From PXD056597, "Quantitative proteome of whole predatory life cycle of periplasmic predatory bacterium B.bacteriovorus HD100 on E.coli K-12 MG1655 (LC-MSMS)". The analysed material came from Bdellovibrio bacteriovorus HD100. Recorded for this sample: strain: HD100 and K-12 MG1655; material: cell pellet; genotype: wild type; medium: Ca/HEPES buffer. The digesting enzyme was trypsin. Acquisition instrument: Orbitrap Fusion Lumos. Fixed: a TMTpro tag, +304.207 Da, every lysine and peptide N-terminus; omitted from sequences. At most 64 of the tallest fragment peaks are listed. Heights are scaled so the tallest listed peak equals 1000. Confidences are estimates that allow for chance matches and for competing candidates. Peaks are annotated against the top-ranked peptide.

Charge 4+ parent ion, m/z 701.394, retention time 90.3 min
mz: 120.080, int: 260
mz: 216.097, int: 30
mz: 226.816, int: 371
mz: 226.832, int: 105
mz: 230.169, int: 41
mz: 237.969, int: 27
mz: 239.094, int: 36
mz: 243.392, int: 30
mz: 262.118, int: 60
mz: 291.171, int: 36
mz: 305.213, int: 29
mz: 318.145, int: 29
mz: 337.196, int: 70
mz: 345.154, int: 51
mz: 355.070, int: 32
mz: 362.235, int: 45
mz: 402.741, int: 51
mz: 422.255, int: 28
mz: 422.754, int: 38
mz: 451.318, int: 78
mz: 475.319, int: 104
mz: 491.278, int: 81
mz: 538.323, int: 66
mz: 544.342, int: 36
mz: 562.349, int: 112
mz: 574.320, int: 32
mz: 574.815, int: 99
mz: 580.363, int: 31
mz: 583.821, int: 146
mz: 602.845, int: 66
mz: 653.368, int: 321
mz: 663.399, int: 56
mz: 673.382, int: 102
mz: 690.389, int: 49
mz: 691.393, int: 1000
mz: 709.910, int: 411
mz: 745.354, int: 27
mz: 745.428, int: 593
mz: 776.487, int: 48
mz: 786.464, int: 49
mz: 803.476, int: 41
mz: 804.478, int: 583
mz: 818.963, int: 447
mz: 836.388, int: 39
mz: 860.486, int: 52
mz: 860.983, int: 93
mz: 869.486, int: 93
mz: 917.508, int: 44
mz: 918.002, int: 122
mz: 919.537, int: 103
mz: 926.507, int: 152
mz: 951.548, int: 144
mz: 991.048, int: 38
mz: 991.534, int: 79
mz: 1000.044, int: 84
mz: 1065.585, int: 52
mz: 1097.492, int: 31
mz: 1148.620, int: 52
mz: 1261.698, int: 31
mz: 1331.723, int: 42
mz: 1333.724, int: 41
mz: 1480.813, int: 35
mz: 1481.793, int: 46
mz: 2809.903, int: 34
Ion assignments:
451.318: y1
580.363: y2
919.537: y5
538.323: y6++
602.845: y7++
653.368: y8++
709.910: y9++
745.428: y10++
818.963: y11++
869.486: y12++
926.507: y13++
1000.044: y14++
362.235: b1
475.319: b2
562.349: b3
691.393: b4
804.478: b5
951.548: b6
1065.585: b7
402.741: y4-H2O++
860.486: y12-H2O++
917.508: y13-H2O++
918.002: y13-NH3++
991.534: y14-NH3++
544.342: b3-H2O
673.382: b4-H2O
786.464: b5-H2O
1148.620: b8-H2O
663.399: a4
776.487: a5
216.097: internal-NT
262.118: internal-FN
120.080: immonium F
305.213: intact tag
860.983: y12-H2O++ isotope
Call: GLSEIFNTFALTERPELEK
Certainty: 0.99
Could also be: none
Elemental formula: C115[13C]14H206N26[15N]4O38
Matched intensity: 77%
Cleavages seen: 16 of 18
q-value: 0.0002
Precursor neutral mass: 2801.547 Da
Order not fixed by the main ion series: P15-L17